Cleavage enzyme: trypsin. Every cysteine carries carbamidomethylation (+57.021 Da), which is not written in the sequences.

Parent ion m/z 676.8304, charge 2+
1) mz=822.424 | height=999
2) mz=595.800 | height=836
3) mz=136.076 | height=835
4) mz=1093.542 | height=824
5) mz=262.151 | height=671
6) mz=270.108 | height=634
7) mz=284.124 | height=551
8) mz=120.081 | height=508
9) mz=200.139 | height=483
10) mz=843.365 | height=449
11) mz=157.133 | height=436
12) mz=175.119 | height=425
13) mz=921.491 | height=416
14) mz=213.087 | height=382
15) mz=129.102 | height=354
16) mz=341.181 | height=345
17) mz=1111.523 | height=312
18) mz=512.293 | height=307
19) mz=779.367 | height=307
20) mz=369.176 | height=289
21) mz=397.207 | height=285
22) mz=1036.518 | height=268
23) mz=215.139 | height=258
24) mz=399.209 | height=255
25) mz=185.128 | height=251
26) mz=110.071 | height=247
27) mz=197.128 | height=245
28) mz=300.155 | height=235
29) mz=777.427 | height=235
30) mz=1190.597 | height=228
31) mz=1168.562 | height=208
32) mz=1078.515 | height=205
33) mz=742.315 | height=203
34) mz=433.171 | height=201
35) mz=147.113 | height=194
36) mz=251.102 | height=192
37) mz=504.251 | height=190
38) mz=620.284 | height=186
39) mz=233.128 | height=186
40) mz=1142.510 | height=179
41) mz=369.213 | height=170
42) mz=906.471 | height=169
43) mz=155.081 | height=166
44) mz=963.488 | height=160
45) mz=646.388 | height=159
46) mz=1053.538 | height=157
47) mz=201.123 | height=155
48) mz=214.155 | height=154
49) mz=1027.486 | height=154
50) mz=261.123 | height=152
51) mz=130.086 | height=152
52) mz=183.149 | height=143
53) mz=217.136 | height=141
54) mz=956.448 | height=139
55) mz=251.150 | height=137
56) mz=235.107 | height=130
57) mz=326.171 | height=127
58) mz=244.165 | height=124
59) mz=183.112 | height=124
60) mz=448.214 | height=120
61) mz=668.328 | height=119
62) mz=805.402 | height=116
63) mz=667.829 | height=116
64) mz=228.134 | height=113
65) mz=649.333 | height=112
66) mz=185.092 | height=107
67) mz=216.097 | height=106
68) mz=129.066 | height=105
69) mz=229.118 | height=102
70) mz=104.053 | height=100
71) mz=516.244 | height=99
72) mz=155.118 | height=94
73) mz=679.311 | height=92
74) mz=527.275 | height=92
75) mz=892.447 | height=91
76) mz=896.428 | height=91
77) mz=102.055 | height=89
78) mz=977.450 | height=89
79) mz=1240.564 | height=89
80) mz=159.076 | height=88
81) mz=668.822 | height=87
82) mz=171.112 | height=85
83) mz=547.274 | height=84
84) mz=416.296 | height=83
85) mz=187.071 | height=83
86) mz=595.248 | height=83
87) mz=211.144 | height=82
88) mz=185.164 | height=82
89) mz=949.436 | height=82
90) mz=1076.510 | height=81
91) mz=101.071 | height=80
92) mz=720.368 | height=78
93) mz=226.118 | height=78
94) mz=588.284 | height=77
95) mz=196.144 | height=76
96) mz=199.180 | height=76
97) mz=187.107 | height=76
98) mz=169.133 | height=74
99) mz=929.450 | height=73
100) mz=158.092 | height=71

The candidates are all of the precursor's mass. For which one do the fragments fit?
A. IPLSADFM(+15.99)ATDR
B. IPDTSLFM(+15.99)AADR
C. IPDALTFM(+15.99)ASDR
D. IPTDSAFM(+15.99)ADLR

Choice C, IPDALTFM(+15.99)ASDR. How many b and y ions match? 4 for A, 6 for B, 12 for C and 4 for D.

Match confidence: 99%
Peak labels:
104.05	imm(M)
120.08	imm(F)
158.09	y1-NH3+
175.12	y1+
183.15	a2+
211.14	b2+
326.17	b3+
369.21	a4+
397.21	b4+
448.21	y4+
588.28	y11-CH4SO++
595.25	y5+
620.28	y11++
742.32	y6+
779.37	y7-CH4SO+
843.37	y7+
892.45	y8-CH4SO+
956.45	y8+
963.49	y9-CH4SO+
1027.49	y9+
1078.52	y10-CH4SO+
1142.51	y10+